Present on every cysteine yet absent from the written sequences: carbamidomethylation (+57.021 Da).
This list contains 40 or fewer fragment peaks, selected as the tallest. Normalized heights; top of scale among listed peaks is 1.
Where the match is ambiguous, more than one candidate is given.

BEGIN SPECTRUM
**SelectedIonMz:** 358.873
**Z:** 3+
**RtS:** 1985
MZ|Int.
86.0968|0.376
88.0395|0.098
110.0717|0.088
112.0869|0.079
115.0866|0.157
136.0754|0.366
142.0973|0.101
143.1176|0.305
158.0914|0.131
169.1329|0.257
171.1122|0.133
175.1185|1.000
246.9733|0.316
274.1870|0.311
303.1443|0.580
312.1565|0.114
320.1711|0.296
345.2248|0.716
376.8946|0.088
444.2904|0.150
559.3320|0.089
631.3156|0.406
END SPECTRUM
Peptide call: YRPVDVAVR (near certain, 99%)
Modified residues: none
Matched intensity: 76%
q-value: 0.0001
Neutral mass: 1073.597 Da
Peaks accounted for:
m/z 175.1185: y1
m/z 274.1870: y2
m/z 345.2248: y3
m/z 444.2904: y4
m/z 320.1711: b2
m/z 631.3156: b5
m/z 158.0914: y1-NH3
m/z 303.1443: b2-NH3
m/z 143.1176: internal VA-CO
m/z 171.1122: internal VA
m/z 312.1565: internal PVD
m/z 88.0395: D immonium
m/z 112.0869: R-NH3 immonium
m/z 136.0754: Y immonium

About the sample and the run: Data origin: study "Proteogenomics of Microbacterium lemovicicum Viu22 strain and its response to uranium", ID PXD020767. The sample material stems from Microbacterium sp. LEw-1055. Sample details: strain: Viu22. The protease here was trypsin. Spectrometer: Q Exactive HF.